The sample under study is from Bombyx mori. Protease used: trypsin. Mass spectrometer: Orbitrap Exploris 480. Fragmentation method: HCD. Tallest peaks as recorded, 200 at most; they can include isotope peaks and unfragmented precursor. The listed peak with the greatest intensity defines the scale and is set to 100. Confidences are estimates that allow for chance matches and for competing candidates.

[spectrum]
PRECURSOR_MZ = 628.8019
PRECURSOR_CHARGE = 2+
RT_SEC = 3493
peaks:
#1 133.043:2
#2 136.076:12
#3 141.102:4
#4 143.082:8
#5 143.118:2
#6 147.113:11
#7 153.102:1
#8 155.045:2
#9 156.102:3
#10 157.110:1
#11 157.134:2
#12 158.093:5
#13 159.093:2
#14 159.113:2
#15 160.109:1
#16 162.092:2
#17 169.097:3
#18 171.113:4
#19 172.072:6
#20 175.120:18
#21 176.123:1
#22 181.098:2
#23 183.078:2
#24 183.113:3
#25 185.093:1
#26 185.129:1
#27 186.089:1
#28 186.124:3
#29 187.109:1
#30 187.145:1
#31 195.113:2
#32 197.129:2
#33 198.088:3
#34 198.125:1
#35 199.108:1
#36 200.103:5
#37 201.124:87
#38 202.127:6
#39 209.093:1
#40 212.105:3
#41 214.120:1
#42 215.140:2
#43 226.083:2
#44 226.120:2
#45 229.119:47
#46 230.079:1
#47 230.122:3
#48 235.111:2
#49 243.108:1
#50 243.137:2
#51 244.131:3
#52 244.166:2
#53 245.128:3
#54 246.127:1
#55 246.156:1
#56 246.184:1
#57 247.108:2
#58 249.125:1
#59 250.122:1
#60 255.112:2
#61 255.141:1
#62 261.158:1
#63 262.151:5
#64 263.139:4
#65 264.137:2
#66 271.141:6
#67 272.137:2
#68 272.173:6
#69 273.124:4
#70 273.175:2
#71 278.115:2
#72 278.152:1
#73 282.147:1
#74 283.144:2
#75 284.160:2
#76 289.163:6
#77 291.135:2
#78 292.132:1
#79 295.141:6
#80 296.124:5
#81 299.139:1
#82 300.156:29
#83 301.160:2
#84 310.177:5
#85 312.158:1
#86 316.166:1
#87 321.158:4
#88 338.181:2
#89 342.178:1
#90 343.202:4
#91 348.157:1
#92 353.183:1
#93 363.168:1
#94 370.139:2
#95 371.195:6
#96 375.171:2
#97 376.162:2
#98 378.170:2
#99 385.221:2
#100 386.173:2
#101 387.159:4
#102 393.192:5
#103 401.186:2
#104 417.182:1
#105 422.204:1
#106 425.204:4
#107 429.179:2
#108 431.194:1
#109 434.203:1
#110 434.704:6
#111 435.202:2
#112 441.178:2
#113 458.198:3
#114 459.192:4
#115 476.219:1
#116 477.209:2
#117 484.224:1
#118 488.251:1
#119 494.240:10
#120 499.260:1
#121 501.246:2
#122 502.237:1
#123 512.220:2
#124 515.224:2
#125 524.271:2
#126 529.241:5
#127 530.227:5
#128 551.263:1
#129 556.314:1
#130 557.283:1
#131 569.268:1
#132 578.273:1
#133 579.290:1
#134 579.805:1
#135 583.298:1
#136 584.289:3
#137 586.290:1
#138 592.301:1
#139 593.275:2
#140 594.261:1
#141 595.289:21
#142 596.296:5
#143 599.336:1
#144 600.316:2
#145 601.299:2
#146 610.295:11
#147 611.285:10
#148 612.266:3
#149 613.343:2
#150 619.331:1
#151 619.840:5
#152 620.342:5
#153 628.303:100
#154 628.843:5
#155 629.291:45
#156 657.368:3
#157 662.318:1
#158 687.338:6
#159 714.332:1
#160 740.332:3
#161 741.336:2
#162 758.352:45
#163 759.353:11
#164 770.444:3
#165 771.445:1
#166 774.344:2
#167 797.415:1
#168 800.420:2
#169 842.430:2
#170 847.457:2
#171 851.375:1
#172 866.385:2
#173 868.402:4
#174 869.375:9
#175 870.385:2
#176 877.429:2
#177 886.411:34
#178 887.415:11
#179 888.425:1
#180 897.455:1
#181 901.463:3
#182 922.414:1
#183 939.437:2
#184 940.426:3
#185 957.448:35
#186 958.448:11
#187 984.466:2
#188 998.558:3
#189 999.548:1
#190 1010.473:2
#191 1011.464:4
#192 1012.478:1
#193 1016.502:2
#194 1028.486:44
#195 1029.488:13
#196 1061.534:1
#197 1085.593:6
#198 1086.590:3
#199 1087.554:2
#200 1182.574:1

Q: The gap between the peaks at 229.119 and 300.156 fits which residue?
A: The gap equals 71.037 and corresponds to alanine (A), which has a residue mass of 71.037.

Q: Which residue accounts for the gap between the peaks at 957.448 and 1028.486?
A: Gap 71.038: alanine (A), residue mass 71.037.

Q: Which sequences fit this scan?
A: DIAAQYTTMSR
Confidence in the match: 0.99

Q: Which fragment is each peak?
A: 136.076 imm. Y, 143.082 int(AA), 157.110 y1-H2O, 157.134 int(IA-CO), 158.093 y1-NH3, 175.120 y1, 176.123 y1 isotope, 185.129 int(IA), 200.103 int(AQ), 201.124 a2, 202.127 a2 isotope, 229.119 b2, 230.122 b2 isotope, 245.128 y2-NH3, 262.151 y2, 264.137 int(QY-CO), 271.141 int(AAQ), 282.147 b3-H2O, 292.132 int(QY), 300.156 b3, 301.160 b3 isotope, 353.183 b4-H2O, 363.168 int(AQY), 371.195 b4, 376.162 y3-NH3, 393.192 y3, 434.203 int(AAQY), 434.704 y7-H2O(2+), 435.202 y7-H2O(2+) isotope, 477.209 y4-NH3, 494.240 y4, 595.289 y5, 596.296 y5 isotope, 662.318 b6, 758.352 y6, 759.353 y6 isotope, 868.402 y7-H2O, 886.411 y7, 887.415 y7 isotope, 888.425 y7 2nd isotope, 939.437 y8-H2O, 940.426 y8-NH3, 957.448 y8, 958.448 y8 isotope, 1010.473 y9-H2O, 1011.464 y9-NH3, 1028.486 y9, 1029.488 y9 isotope

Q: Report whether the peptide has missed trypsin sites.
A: None present.

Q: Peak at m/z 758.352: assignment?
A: What appears at m/z 758.352 is y6, namely the last 6 residues (YTTMSR), charge 1+.

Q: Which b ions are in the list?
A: b2, b3, b4 and b6.